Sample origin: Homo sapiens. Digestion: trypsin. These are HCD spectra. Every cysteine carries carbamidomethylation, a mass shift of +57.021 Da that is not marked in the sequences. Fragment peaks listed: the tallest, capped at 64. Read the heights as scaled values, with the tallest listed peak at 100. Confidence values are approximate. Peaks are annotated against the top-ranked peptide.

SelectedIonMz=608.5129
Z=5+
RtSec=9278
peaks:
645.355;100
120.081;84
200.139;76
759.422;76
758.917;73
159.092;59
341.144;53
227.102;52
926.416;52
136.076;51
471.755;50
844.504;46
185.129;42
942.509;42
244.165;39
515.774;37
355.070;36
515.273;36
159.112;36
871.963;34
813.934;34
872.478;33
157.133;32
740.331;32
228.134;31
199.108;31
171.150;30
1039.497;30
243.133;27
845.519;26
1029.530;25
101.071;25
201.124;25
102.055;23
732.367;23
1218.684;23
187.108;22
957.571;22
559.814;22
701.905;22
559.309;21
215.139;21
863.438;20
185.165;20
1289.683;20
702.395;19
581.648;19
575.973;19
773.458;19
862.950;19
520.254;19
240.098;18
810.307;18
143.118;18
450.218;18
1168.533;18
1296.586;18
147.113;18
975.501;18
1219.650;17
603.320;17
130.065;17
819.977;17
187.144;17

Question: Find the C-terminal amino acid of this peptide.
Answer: That is lysine (K).

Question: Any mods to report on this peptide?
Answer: Yes, the peptide bears oxidation on M5.

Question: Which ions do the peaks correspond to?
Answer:
147.113	y1
244.165	y2
773.458	y6
844.504	y7
957.571	y8
559.309	y9^2
1218.684	y10
1289.683	y11
645.355	y11^2
701.905	y12^2
758.917	y13^2
871.963	y15^2
581.648	y15^3
975.501	y24^3
228.134	b2
740.331	b6
926.416	b7
1039.497	b8
520.254	b8^2
1168.533	b9
1296.586	b10
862.950	y15-H2O^2
863.438	y15-NH3^2
200.139	a2
157.133	int. IA-CO
185.129	int. IA
199.108	int. PE-CO
215.139	int. LE-CO
227.102	int. PE
243.133	int. LE
341.144	int. PEN
101.071	imm. Q
102.055	imm. E
136.076	imm. Y
159.092	imm. W
559.814	y9^2 13C
759.422	y13^2 13C

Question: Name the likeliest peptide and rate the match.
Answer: NIDHM[Oxidation]LWLEQPENIATCIALRPYPK - 0.99

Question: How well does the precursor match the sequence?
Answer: The error is +4.2 ppm, given a calculated m/z of 608.5104.

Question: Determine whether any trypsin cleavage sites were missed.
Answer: Missed sites: 0.

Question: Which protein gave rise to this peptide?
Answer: Putative peptidyl-tRNA hydrolase PTRHD1 (PTRHD1, Q6GMV3), residues 102 to 126.

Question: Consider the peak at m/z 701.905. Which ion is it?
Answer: The annotation at m/z 701.905 is y12^2, which stands for the last 12 residues (IATCIALRPYPK), charge 2+.